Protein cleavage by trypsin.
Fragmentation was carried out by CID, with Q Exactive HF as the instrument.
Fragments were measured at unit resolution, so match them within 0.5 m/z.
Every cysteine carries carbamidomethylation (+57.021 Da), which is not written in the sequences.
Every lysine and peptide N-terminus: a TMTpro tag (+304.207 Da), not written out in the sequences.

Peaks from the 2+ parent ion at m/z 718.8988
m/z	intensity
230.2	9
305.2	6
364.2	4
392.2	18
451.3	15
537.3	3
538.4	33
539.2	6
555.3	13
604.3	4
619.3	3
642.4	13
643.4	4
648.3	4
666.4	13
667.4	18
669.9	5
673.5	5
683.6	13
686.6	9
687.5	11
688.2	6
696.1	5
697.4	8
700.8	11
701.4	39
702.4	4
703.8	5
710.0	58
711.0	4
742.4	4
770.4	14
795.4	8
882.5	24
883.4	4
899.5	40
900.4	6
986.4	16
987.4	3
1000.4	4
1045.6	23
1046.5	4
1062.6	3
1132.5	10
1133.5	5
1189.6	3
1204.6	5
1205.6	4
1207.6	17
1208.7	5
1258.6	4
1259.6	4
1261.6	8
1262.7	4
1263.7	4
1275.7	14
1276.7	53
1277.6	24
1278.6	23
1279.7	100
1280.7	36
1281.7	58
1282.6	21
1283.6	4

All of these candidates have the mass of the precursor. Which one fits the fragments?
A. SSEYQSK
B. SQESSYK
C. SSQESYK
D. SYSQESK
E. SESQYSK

The answer is SYSQESK, option D.

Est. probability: 99%
What each peak is: 364.2 -> a1+; 392.2 -> b1+; 451.3 -> y1+; 537.3 -> b2-H2O+; 538.4 -> y2+; 539.2 -> y2+ isotope; 555.3 -> b2+; 642.4 -> b3+; 643.4 -> b3+ isotope; 667.4 -> y3+; 710.0 -> precursor-H2O++; 742.4 -> a4+; 770.4 -> b4+; 795.4 -> y4+; 882.5 -> y5+; 883.4 -> y5+ isotope; 899.5 -> b5+; 900.4 -> b5+ isotope; 986.4 -> b6+; 987.4 -> b6+ isotope; 1045.6 -> y6+; 1046.5 -> y6+ isotope